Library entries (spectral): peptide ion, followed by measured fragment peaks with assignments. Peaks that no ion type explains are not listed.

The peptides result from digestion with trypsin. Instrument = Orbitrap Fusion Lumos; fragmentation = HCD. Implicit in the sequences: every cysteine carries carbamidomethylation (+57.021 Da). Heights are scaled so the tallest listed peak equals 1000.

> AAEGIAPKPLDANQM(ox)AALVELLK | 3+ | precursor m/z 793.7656
- 260.195 = 260 y2
- 329.144 = 457 b4
- 373.278 = 258 y3
- 414.232 = 482 a5
- 442.228 = 232 b5
- 485.268 = 288 a6
- 502.321 = 322 y4
- 513.263 = 239 b6
- 601.388 = 344 y5
- 714.471 = 323 y6
- 785.508 = 592 y7
- 821.442 = 224 y15 2+
- 821.943 = 257 y15 2+ iso1
- 856.544 = 1000 y8
- 939.578 = 229 y9-CH4SO
- 1003.577 = 409 y9
- 1248.651 = 263 b13
Probability correct: 99%

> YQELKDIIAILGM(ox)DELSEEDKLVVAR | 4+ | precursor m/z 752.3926
- 175.118 = 197 y1
- 199.179 = 777 int. II-CO
- 215.138 = 295 int. EL-CO
- 227.174 = 395 int. II
- 243.132 = 350 int. EL
- 246.154 = 91 y2
- 292.127 = 103 b2
- 345.222 = 167 y3
- 389.190 = 71 b6 2+
- 421.169 = 103 b3
- 444.290 = 101 y4
- 534.256 = 82 b4
- 537.792 = 166 b9 2+
- 573.309 = 147 y10 2+
- 629.849 = 157 y11 2+
- 685.469 = 102 y6
- 694.371 = 141 y12 2+
- 777.371 = 171 b6
- 800.489 = 74 y7
- 821.912 = 575 y15-CH4SO 2+
- 825.397 = 83 y14 2+
- 844.904 = 99 y15-H2O 2+
- 853.911 = 1000 y15 2+
- 862.459 = 87 a7
- 878.454 = 181 y16-CH4SO 2+
- 878.955 = 247 y16-CH4SO 2+ iso1
- 890.456 = 333 b7
- 910.452 = 521 y16 2+
- 929.538 = 154 y8
- 966.995 = 165 y17 2+
- 1002.508 = 158 y18 2+
- 1058.574 = 211 y9
- 1074.576 = 623 b9
- 1145.607 = 389 y10
- 1187.662 = 192 b10
- 1258.687 = 207 y11
Probability correct: 99%

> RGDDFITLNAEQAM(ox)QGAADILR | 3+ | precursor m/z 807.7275
- 175.118 = 142 y1
- 228.134 = 107 int. LN
- 288.202 = 191 y2
- 401.285 = 296 y3
- 403.194 = 105 b7 2+
- 444.180 = 158 b4
- 450.730 = 197 b8-H2O 2+
- 516.309 = 147 y4
- 516.756 = 126 b9 2+
- 552.275 = 432 b10 2+
- 587.349 = 271 y5
- 591.250 = 186 b5
- 658.385 = 158 y6
- 676.332 = 192 a6
- 704.332 = 640 b6
- 715.406 = 1000 y7
- 716.344 = 158 b13 2+
- 787.369 = 322 b7-H2O
- 805.378 = 551 b7
- 826.443 = 162 y8-NH3
- 843.463 = 446 y8
- 918.462 = 412 b8
- 926.499 = 280 y9-CH4SO
- 990.494 = 323 y9
- 997.535 = 331 y10-CH4SO
- 1032.506 = 439 b9
- 1061.531 = 410 y10
- 1075.542 = 126 a10
- 1103.543 = 255 b10
- 1125.593 = 178 y11-CH4SO
- 1172.564 = 165 y11-NH3
- 1189.589 = 242 y11
- 1204.595 = 118 a11
- 1232.582 = 517 b11
- 1318.631 = 142 y12
- 1360.638 = 235 b12
- 1431.676 = 168 b13
- 1439.717 = 92 y14-CH4SO
Probability correct: 99%

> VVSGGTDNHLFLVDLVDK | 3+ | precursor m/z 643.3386
- 171.148 = 917 a2
- 187.107 = 63 int. VS
- 199.143 = 351 b2
- 262.138 = 536 y2
- 328.185 = 96 int. LVD
- 361.205 = 128 y3
- 474.290 = 224 y4
- 589.316 = 256 y5
- 656.863 = 73 y11 2+
- 688.383 = 167 y6
- 801.468 = 131 y7
- 821.923 = 99 y15 2+
- 856.427 = 112 y16-H2O 2+
- 856.924 = 327 y16-NH3 2+
- 865.436 = 1000 y16 2+
- 948.534 = 419 y8
- 1061.620 = 222 y9
- 1198.673 = 61 y10
Probability correct: 99%